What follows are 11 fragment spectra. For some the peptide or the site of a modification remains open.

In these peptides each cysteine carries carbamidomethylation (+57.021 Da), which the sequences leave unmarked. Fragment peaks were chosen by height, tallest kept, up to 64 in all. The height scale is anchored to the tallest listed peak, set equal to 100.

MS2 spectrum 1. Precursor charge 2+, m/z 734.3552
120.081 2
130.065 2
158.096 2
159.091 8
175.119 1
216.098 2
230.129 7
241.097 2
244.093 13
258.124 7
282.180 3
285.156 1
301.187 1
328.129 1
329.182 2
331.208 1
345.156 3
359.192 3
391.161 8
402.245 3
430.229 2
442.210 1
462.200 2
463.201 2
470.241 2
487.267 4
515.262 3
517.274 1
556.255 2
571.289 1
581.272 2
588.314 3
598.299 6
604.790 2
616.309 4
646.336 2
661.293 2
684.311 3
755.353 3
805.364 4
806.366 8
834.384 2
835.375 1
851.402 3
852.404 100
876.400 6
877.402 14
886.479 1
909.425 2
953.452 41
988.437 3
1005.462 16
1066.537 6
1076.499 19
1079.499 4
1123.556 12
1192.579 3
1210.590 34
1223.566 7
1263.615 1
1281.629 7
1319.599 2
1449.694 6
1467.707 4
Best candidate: WASGLTPAQNCPR(+10.01)
Estimated confidence: high, 99%
Next best: none close
Intensity explained: 64%
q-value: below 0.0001
Fragment assignments:
- 159.091: W immonium
- 216.098: internal ASG
- 230.129: a2
- 258.124: b2
- 282.180: y2
- 329.182: internal ASGL
- 345.156: b3
- 359.192: internal SGLT
- 442.210: y3
- 487.267: a5
- 515.262: b5
- 556.255: y4
- 588.314: a6
- 598.299: b6-H2O
- 616.309: b6
- 684.311: y5
- 755.353: y6
- 835.375: y7-NH3
- 852.404: y7
- 953.452: y8
- 1066.537: y9
- 1123.556: y10
- 1192.579: y11-H2O
- 1210.590: y11
- 1263.615: y12-H2O
- 1281.629: y12
- 1467.707: prec

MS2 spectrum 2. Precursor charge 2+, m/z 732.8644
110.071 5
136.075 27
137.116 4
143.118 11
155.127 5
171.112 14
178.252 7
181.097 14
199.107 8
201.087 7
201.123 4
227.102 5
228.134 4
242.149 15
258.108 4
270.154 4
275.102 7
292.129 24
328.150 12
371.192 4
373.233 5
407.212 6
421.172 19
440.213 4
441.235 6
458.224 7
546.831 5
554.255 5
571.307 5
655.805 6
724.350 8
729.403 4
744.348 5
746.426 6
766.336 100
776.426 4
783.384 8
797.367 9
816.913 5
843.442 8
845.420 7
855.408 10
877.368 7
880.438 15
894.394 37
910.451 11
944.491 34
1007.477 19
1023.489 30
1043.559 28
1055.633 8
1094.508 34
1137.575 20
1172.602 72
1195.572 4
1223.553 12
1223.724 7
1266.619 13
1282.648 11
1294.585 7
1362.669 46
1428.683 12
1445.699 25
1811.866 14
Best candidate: TPELNLDQFHDK(+8.01)
Estimated confidence: high, 99%
Next best: none close
Intensity explained: 18%
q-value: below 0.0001
Fragment assignments:
- 110.071: H immonium
- 137.116: y1-H2O
- 155.127: y1
- 171.112: a2
- 181.097: b2-H2O
- 199.107: b2
- 270.154: y2
- 328.150: b3
- 407.212: y3
- 441.235: b4
- 655.805: b11++
- 724.350: prec-NH3++
- 783.384: b7
- 797.367: y6
- 910.451: y7
- 1137.575: y9
- 1195.572: b10
- 1266.619: y10

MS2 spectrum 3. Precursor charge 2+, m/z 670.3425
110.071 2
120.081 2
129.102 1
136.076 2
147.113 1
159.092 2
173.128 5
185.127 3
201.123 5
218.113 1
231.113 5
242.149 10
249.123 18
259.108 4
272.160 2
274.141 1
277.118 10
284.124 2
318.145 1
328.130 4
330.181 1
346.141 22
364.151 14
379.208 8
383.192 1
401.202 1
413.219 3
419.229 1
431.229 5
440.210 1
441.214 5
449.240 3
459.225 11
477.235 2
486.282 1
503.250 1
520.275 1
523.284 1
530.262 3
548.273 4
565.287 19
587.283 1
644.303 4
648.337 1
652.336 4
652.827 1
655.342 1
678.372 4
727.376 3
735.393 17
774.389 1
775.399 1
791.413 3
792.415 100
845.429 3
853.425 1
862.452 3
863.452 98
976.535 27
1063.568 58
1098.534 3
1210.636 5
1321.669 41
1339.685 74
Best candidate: EFSLAGGIWHGR(+10.01)
Estimated confidence: high, 99%
Next best: none close
Intensity explained: 84%
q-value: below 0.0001
Fragment assignments:
- 110.071: H immonium
- 120.081: F immonium
- 159.092: W immonium
- 173.128: internal SL-CO
- 185.127: y1
- 201.123: internal SL
- 242.149: y2
- 249.123: a2
- 259.108: b2-H2O
- 272.160: internal SLA
- 277.118: b2
- 346.141: b3-H2O
- 364.151: b3
- 379.208: y3
- 419.229: internal FSLA
- 449.240: a4
- 459.225: b4-H2O
- 477.235: b4
- 520.275: a5
- 523.284: y10-H2O++
- 530.262: b5-H2O
- 548.273: b5
- 565.287: y4
- 587.283: b6-H2O
- 644.303: b7-H2O
- 678.372: y5
- 735.393: y6
- 775.399: b8
- 792.415: y7
- 863.452: y8
- 976.535: y9
- 1063.568: y10
- 1098.534: b10
- 1210.636: y11
- 1339.685: prec

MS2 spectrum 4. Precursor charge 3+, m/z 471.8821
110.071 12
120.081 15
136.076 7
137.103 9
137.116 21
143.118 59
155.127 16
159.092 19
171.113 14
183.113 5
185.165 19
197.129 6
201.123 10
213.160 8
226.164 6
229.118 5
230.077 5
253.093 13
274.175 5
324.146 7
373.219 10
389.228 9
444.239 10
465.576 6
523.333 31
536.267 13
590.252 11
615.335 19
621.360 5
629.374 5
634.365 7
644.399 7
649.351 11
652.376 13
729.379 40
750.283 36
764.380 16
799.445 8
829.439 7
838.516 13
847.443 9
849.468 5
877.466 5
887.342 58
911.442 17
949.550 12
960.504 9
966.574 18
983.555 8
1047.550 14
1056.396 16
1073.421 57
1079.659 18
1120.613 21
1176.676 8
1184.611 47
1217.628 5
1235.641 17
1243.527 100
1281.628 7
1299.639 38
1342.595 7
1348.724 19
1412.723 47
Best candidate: AVGIWHCGSCMK(+8.01)
Estimated confidence: high, 99%
Next best: none close
Intensity explained: 39%
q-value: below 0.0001
Fragment assignments:
- 110.071: H immonium
- 137.116: y1-H2O
- 143.118: a2
- 155.127: y1
- 159.092: W immonium
- 171.113: b2
- 590.252: y5
- 750.283: y6
- 887.342: y7
- 1056.396: y8-NH3
- 1073.421: y8
- 1243.527: y10
- 1342.595: y11

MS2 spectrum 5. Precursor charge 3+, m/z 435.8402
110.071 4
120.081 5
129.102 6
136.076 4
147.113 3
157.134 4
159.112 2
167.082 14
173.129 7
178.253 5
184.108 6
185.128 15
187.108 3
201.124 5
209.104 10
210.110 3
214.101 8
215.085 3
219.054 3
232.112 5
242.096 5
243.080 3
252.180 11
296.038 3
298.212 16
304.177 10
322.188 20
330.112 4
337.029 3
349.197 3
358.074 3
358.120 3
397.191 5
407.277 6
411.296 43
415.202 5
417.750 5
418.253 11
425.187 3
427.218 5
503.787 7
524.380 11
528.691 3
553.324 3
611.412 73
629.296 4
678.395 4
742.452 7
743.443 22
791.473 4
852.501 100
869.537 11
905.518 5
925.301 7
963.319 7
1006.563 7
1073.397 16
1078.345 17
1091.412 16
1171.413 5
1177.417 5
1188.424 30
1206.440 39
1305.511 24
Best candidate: no reliable match

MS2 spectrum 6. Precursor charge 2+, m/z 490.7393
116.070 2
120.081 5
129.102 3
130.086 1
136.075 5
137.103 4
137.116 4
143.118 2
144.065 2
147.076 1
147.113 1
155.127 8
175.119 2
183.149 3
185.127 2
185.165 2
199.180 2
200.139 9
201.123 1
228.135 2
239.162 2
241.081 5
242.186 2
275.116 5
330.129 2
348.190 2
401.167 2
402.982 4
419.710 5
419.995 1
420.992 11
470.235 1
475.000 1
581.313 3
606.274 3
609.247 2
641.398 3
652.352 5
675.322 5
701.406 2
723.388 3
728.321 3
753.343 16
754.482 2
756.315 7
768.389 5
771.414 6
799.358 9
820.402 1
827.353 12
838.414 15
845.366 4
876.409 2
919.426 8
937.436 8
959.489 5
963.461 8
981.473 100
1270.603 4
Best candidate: NLFEEYR(+10.01)
Estimated confidence: low, 50%
Next best: other [low, 50%]
Fragment assignments:
- 120.081: F immonium
- 136.075: Y immonium
- 185.127: y1
- 200.139: a2
- 228.135: b2
- 348.190: y2
- 606.274: y4
- 753.343: y5

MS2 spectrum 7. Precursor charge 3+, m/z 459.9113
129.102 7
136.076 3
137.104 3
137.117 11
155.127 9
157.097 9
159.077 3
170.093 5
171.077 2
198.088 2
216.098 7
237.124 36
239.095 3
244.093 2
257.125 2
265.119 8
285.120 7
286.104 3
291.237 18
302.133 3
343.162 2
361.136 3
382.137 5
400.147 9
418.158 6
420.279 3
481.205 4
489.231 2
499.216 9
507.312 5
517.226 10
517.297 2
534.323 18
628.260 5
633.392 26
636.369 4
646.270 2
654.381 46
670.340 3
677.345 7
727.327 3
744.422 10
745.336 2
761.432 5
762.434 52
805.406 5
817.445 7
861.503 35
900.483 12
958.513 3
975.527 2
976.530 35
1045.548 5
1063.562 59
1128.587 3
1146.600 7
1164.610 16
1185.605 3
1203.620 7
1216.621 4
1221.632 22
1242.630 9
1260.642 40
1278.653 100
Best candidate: VGGTSDVEVNEK(+8.01)K(+8.01)
Estimated confidence: high, 99%
Next best: none close
Intensity explained: 72%
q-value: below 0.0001
Fragment assignments:
- 129.102: a2
- 137.117: y1-H2O
- 155.127: y1
- 157.097: b2
- 159.077: internal GT
- 198.088: internal GGT-H2O
- 216.098: internal GGT
- 244.093: internal NE
- 291.237: y2
- 302.133: internal SDV
- 343.162: internal EVN
- 361.136: internal GTSD
- 420.279: y3
- 489.231: a6
- 499.216: b6-H2O
- 517.226: b6
- 517.297: y4-NH3
- 534.323: y4
- 633.392: y5
- 727.327: b8-H2O
- 744.422: y6-H2O
- 745.336: b8
- 762.434: y6
- 861.503: y7
- 958.513: y8-H2O
- 976.530: y8
- 1045.548: y9-H2O
- 1063.562: y9
- 1146.600: y10-H2O
- 1164.610: y10
- 1203.620: y11-H2O
- 1221.632: y11
- 1260.642: y12-H2O
- 1278.653: y12

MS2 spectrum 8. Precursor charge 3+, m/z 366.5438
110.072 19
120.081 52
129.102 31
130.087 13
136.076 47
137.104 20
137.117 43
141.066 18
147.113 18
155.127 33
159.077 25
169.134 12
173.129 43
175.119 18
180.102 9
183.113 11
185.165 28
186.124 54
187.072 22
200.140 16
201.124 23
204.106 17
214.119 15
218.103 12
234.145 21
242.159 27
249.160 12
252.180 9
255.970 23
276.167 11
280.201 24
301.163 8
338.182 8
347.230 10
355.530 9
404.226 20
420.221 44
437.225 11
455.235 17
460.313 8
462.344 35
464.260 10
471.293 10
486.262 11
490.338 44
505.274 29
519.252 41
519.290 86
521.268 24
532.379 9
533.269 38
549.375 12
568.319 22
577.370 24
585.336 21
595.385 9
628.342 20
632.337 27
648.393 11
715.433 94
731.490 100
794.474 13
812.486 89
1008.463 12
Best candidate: GEVPPK(+8.01)ETPK(+8.01)
Estimated confidence: high, 99%
Next best: none close
Intensity explained: 20%
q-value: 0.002
Fragment assignments:
- 137.117: y1-H2O
- 155.127: y1
- 159.077: a2
- 187.072: b2
- 252.180: y2
- 464.260: y4-H2O
- 715.433: y6
- 794.474: y7-H2O
- 812.486: y7

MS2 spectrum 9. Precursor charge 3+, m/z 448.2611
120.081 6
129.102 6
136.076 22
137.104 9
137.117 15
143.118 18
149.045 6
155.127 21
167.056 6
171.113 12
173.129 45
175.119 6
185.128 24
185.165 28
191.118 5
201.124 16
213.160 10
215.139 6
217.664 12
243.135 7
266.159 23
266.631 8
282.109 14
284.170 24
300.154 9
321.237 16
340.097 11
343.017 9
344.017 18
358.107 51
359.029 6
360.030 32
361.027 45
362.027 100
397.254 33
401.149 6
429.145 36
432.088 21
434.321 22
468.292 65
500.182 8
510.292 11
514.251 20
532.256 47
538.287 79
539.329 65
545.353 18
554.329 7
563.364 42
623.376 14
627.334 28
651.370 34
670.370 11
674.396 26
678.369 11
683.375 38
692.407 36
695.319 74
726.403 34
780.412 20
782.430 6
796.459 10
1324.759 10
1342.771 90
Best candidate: LR(+10.01)EEIEELK(+8.01)R(+10.01)
Estimated confidence: high, 99%
Next best: none close
Intensity explained: 28%
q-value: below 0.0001
Fragment assignments:
- 185.128: y1
- 217.664: y3++
- 321.237: y2
- 434.321: y3
- 510.292: a4
- 538.287: b4
- 545.353: y4-H2O
- 563.364: y4
- 623.376: a5
- 651.370: b5
- 674.396: y5-H2O
- 692.407: y5
- 780.412: b6
- 1342.771: prec

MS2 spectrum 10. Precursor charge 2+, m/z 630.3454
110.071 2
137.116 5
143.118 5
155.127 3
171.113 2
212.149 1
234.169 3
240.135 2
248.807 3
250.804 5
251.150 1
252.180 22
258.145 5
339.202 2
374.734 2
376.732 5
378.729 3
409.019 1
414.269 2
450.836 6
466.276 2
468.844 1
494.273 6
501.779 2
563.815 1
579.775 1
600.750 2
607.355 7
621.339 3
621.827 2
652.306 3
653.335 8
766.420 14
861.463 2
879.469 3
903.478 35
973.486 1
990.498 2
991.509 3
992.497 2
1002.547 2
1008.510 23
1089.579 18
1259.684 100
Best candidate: GISVHISNAEPK(+8.01)
Estimated confidence: high, 99%
Next best: none close
Intensity explained: 87%
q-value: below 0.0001
Fragment assignments:
- 110.071: H immonium
- 137.116: y1-H2O
- 143.118: a2
- 155.127: y1
- 171.113: b2
- 234.169: y2-H2O
- 240.135: b3-H2O
- 251.150: internal HI
- 252.180: y2
- 258.145: b3
- 339.202: b4-H2O
- 466.276: a5
- 494.273: b5
- 501.779: y9++
- 607.355: b6
- 621.339: prec-H2O++
- 621.827: prec-NH3++
- 653.335: y6
- 766.420: y7
- 861.463: b9-H2O
- 879.469: b9
- 903.478: y8
- 990.498: b10-H2O
- 1002.547: y9
- 1008.510: b10
- 1089.579: y10
- 1259.684: prec

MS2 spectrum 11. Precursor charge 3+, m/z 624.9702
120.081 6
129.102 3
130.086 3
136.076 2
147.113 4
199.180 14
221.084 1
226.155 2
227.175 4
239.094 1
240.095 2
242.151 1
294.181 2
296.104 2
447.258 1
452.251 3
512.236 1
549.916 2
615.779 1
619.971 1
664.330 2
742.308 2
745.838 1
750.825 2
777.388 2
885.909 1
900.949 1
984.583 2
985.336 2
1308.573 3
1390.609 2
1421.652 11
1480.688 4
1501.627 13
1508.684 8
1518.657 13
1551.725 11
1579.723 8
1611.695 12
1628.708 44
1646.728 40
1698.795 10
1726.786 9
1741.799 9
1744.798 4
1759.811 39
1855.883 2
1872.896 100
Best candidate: IIQQAGQVWFPDSAFK + a calcium ion in place of two protons (+37.947 Da) (site open)
Estimated confidence: fairly high, 90%
Next best: none close
Fragment assignments:
- 120.081: F immonium
- 129.102: y1-H2O
- 130.086: y1-NH3
- 147.113: y1
- 199.180: a2
- 227.175: b2
- 242.151: internal IQ
- 294.181: y2
- 452.251: y4
- 750.825: y13-H2O++
- 1390.609: y12
- 1421.652: b12
- 1480.688: a13
- 1508.684: b13
- 1518.657: y13
- 1551.725: a14
- 1579.723: b14
- 1628.708: y14-H2O
- 1646.728: y14
- 1698.795: a15
- 1726.786: b15
- 1741.799: y15-H2O
- 1759.811: y15
- 1872.896: prec

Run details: The sample was sourced from Homo sapiens. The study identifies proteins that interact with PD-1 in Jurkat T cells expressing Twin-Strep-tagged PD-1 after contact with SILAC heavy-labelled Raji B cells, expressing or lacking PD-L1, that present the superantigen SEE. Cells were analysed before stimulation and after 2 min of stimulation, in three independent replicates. The protein sample was treated with trypsin for digestion. The instrument was Orbitrap Fusion Lumos. These are deconvoluted peaks, so an ion of higher charge, the precursor included, can appear at its 1+ m/z.